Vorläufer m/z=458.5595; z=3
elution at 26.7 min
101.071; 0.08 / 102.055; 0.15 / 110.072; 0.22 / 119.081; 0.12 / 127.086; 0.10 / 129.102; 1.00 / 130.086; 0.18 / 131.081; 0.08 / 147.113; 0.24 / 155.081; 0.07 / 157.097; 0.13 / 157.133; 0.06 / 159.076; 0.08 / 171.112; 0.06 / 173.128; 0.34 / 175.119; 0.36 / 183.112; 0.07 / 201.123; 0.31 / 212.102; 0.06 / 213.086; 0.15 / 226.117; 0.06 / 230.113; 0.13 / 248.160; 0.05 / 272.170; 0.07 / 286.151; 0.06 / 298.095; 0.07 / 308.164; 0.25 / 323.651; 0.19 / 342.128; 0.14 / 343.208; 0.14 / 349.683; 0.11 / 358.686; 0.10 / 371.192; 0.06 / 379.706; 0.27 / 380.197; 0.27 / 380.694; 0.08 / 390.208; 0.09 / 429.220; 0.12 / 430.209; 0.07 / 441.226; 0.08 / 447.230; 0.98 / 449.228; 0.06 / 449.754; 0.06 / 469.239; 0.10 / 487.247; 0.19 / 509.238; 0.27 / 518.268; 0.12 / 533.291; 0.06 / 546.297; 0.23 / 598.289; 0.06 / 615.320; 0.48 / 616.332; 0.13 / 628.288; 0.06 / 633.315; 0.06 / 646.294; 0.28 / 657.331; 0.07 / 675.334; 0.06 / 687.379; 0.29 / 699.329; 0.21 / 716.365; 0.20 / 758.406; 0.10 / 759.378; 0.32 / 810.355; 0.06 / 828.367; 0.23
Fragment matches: y4+ (447.230); y1+ (175.119); b7+ (828.367); y5+ (546.297); b6+ (699.329); b4+ (487.247); immonium E (102.055); internal PDE (342.128); y4-H2O+ (429.220); b4-H2O+ (469.239); y3+ (390.208); immonium Q (101.071); y6-H2O+ (657.331); y4-NH3+ (430.209); y6+ (675.334); y2-NH3+ (286.151); b7-H2O+ (810.355)
Rank 1: KQETPDEVGSQR 99%
Modified residues: none | Elemental formula: C55H92N18O23 | Mass error: -1.2 ppm | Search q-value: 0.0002 | Measured neutral mass: 1372.657 Da

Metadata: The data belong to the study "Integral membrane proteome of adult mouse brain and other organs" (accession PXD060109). Sample species: Mus musculus. Sample details: genotype: wild type; material: forebrain; extract: integral membrane fraction (carbonate-extracted); time: adult. Peptides were generated by digestion with trypsin.